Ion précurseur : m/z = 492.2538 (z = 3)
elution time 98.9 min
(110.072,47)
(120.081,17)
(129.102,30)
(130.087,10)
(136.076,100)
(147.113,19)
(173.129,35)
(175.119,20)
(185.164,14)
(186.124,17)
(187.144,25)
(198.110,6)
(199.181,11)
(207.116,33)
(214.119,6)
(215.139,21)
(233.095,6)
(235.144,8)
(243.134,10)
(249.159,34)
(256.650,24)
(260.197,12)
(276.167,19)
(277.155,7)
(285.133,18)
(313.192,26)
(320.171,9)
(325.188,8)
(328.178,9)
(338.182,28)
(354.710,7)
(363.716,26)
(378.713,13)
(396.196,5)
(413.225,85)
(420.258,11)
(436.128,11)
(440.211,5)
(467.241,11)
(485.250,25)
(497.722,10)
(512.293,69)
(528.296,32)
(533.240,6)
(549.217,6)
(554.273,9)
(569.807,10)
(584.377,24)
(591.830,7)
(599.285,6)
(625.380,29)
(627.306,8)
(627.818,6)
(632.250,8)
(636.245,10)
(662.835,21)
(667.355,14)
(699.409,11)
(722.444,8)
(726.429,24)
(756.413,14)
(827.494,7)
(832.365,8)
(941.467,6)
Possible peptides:
1. SIHFC[+47.9847]ITLVHTR [highly likely, 90%]
Precursor error: -0.2 ppm
Intensity explained: 55%
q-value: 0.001
Taxon: Mus musculus
Precursor neutral mass: 1473.740 Da
Order not shown by the fragments: S1-H3
Labelled peaks:
(110.072,47) H immonium
(120.081,17) F immonium
(129.102,30) none
(130.087,10) none
(136.076,100) none
(147.113,19) none
(173.129,35) a2
(175.119,20) y1
(185.164,14) none
(186.124,17) none
(187.144,25) internal IT-28
(198.110,6) y3-18(2+)
(199.181,11) none
(207.116,33) y3(2+)
(214.119,6) none
(215.139,21) internal IT
(233.095,6) none
(235.144,8) none
(243.134,10) none
(249.159,34) none
(256.650,24) y4(2+)
(260.197,12) none
(276.167,19) y2
(277.155,7) none
(285.133,18) internal HF
(313.192,26) y5(2+)
(320.171,9) b3-18
(325.188,8) none
(328.178,9) none
(338.182,28) b3
(354.710,7) y6-18(2+)
(363.716,26) y6(2+)
(378.713,13) none
(396.196,5) y3-17
(413.225,85) y3
(420.258,11) y7(2+)
(436.128,11) internal HFC[+47.9847]
(440.211,5) none
(467.241,11) b4-18
(485.250,25) b4
(497.722,10) none
(512.293,69) y4
(528.296,32) none
(533.240,6) none
(549.217,6) none
(554.273,9) none
(569.807,10) none
(584.377,24) none
(591.830,7) none
(599.285,6) none
(625.380,29) y5
(627.306,8) none
(627.818,6) none
(632.250,8) none
(636.245,10) b5
(662.835,21) none
(667.355,14) none
(699.409,11) none
(722.444,8) none
(726.429,24) y6
(756.413,14) none
(827.494,7) none
(832.365,8) b7-18
(941.467,6) none

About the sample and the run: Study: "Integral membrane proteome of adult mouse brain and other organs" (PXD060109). The sample was prepared from Mus musculus. Sample conditions: genotype: wild type; material: intestine; extract: integral membrane fraction (carbonate-extracted); time: adult. Protease used: trypsin.